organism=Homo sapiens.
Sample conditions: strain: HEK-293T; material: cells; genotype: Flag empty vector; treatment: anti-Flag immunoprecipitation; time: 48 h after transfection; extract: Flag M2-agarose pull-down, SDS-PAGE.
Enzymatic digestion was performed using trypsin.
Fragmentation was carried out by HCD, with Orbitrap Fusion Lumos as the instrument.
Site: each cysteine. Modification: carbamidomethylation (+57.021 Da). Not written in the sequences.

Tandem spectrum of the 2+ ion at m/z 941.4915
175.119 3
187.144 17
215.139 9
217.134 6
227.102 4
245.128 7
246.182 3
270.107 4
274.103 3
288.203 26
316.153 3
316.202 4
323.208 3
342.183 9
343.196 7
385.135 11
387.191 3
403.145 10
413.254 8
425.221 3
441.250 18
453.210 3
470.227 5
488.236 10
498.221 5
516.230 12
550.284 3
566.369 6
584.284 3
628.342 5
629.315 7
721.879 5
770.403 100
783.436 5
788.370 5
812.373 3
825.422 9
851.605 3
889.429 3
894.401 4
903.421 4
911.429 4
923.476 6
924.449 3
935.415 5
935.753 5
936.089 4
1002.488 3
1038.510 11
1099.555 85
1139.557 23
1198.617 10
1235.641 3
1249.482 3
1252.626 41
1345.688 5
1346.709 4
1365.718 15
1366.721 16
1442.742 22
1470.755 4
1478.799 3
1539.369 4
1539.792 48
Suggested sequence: TIQPPFVPTLCGPADLR, high
Mods: only the fixed ones | Molecular formula: C85H136N22O24S | Theoretical neutral mass: 1880.9819 Da | Mass error: -7.1 ppm | Matched intensity: 59% | Bond coverage: 11 of 16 | Taxon: Homo sapiens | Stretches of unproven order: T1-I2, T9-L10, G12-D15
Peaks accounted for: y1 at 175.119, a2 at 187.144, b2 at 215.139, int PF-CO at 217.134, int PF at 245.128, y2 at 288.203, int PPF at 342.183, b3 at 343.196, int PPFV at 441.250, y10++ at 550.284, y6 at 628.342, y13++ at 721.879, y14++ at 770.403, b7 at 783.436, y7 at 788.370, y15-H2O++ at 825.422, y9 at 1002.488, y10 at 1099.555, y11 at 1198.617, y12 at 1345.688, y13 at 1442.742, y14 at 1539.792